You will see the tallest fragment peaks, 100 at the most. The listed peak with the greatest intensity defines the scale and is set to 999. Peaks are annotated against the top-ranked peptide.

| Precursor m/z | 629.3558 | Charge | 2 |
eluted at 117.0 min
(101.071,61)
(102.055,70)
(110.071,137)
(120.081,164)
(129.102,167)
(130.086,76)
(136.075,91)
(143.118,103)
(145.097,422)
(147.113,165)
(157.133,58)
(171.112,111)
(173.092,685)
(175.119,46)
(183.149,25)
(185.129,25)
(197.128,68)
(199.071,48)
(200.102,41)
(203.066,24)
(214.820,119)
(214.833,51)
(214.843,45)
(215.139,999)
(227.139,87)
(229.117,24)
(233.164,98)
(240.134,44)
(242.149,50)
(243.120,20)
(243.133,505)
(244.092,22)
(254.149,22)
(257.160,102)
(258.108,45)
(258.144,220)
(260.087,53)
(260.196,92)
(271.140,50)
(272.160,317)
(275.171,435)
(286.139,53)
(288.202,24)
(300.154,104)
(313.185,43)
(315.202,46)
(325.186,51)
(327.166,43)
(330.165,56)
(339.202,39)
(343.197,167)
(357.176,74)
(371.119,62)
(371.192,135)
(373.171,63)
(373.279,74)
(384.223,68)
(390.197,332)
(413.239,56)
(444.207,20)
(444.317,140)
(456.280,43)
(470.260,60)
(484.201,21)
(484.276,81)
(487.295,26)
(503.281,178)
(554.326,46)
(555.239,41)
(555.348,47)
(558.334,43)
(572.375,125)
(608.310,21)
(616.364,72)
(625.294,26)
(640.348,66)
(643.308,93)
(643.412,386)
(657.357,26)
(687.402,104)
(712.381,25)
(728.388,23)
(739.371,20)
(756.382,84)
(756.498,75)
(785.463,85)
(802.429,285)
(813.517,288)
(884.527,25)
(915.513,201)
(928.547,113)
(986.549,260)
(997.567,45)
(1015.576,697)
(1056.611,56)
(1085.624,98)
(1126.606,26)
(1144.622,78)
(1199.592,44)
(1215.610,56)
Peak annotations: 147.113 is y1 +K, 275.171 is y2 +Q, 390.197 is y3 +N[Deamidated], 503.281 is y4 +L, 616.364 is y5 +I, 687.402 is y6 +A, 802.429 is y7 +D, 915.513 is y8 +I, 986.549 is y9 +A, 1085.624 is y10 +V, 173.092 is b2 +TA, 272.160 is b3 +V, 343.197 is b4 +A, 456.280 is b5 +I, 129.102 is y1-18, 130.086 is y1-17, 257.160 is y2-18, 258.144 is y2-17, 373.171 is y3-17, 254.149 is b3-18, 325.186 is b4-18, 145.097 is a2, 315.202 is a4, 242.149 is internal-AVA, 300.154 is internal-AID, 357.176 is internal-LN[Deamidated]Q, 371.192 is internal-AIDA, 413.239 is internal-IDAI, 470.260 is internal-ILN[Deamidated]Q, 101.071 is immonium Q
Candidate peptides:
- TAVAIDAILN[Deamidated]QK	70%
- TAVAIDAIIN[Deamidated]QK	30%
The sequence fits with Ile and with Leu.
Precursor neutral mass: 1256.697 Da

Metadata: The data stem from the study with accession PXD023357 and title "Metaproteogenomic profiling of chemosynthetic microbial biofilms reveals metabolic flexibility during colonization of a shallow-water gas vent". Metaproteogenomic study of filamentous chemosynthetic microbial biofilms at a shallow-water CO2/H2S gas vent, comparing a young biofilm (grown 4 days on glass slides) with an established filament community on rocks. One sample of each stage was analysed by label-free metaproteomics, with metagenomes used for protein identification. Conditions of this sample: organism: microbial mat metagenome (Epsilon- and Gammaproteobacteria); material: filamentous microbial biofilm; setting: shallow-water marine gas vent, about 3 m depth; extract: total protein, Laemmli buffer and urea, in-gel trypsin digest; method: label-free nanoLC-MS/MS, C18, Q Exactive HF, data-dependent acquisition. Proteolysis: trypsin.